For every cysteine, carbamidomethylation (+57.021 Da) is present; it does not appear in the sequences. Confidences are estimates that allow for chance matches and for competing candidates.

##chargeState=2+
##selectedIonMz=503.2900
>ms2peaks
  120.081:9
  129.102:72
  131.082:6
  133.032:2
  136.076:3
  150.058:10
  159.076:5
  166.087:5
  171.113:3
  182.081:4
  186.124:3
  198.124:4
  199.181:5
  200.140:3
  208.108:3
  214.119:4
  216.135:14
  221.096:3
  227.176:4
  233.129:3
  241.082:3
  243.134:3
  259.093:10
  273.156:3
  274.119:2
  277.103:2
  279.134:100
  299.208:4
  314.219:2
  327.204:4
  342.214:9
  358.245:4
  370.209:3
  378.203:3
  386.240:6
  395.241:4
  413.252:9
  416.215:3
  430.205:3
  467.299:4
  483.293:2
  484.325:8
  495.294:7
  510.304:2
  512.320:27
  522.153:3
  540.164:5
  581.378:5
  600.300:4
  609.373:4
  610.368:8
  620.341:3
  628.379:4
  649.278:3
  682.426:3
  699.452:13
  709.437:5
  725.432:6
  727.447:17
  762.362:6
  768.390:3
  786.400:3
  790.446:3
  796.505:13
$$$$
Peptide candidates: {"SKGIKNVPY": "99%"}
Molecular formula: C46H76N12O13; Calculated mass: 1004.5655 Da; Precursor error: -0.0 ppm; Bonds covered: 6 of 8; Protein match: Large ribosomal subunit protein eL31 (rpl-31, Q9U332); Protein's organism: Caenorhabditis elegans; Measured neutral mass: 1004.565 Da; Stretches of unproven order: S1-K2, K5-N6
Matched peaks:
mz,ion
136.076,immonium Y
182.081,y1
198.124,b2-18
216.135,b2
273.156,b3
279.134,y2
299.208,int KGI
342.214,int KNV
358.245,a4
378.203,y3
386.240,b4
413.252,int GIKN
610.368,b6-18
620.341,y5
628.379,b6
699.452,a7
709.437,b7-18
727.447,b7
790.446,y7

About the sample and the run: The biological material was derived from Caenorhabditis elegans. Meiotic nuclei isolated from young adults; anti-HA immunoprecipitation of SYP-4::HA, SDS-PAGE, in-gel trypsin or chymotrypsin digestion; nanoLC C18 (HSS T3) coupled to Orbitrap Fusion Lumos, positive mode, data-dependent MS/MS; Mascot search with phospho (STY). Protease: chymotrypsin.